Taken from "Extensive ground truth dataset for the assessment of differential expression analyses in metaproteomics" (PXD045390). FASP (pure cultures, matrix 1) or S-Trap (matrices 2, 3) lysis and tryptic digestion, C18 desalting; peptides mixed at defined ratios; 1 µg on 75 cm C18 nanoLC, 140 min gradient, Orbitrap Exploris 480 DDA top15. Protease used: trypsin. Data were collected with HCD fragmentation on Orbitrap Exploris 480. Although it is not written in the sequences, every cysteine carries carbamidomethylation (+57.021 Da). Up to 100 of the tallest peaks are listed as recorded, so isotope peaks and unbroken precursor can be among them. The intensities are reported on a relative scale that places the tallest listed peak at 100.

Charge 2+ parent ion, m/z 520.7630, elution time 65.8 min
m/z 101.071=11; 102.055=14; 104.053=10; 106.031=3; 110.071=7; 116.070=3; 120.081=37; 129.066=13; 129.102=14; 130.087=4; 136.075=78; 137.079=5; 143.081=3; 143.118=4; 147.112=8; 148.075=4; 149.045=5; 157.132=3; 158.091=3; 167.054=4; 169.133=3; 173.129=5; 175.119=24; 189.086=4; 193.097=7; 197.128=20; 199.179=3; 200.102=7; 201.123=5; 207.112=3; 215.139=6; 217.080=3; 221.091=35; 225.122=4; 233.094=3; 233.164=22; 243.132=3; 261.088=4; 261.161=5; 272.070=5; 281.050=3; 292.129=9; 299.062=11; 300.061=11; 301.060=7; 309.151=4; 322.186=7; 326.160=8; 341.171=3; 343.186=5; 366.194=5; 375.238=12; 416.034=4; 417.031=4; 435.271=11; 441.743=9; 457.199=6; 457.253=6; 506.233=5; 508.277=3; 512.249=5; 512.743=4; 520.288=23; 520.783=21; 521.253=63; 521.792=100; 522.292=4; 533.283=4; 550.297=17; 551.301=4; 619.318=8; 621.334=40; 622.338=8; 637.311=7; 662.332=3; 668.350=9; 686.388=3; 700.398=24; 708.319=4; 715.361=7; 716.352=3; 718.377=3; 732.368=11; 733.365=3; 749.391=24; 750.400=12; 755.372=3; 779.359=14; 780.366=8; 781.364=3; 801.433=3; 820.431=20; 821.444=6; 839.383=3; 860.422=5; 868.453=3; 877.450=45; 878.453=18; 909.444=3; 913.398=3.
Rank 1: YGAQADIFR
Match confidence: 99%
Monoisotopic mass: 1039.5087 Da
Share of listed intensity explained: 45%
Precursor neutral mass: 1039.511 Da
Labelled peaks:
mz,ion
101.07,Q immonium
120.08,F immonium
129.07,internal GA
136.08,Y immonium
137.08,Y immonium M+1
158.09,y1-NH3
175.12,y1
193.10,a2
200.10,internal AQ
221.09,b2
233.16,internal IF-CO
261.16,internal IF
292.13,b3
322.19,y2
366.19,y6-H2O(2+)
435.27,y3
512.25,prec-NH3(2+)
550.30,y4
551.30,y4 M+1
621.33,y5
622.34,y5 M+1
732.37,y6-NH3
733.37,y6-NH3 M+1
749.39,y6
750.40,y6 M+1
820.43,y7
860.42,y8-NH3
877.45,y8
878.45,y8 M+1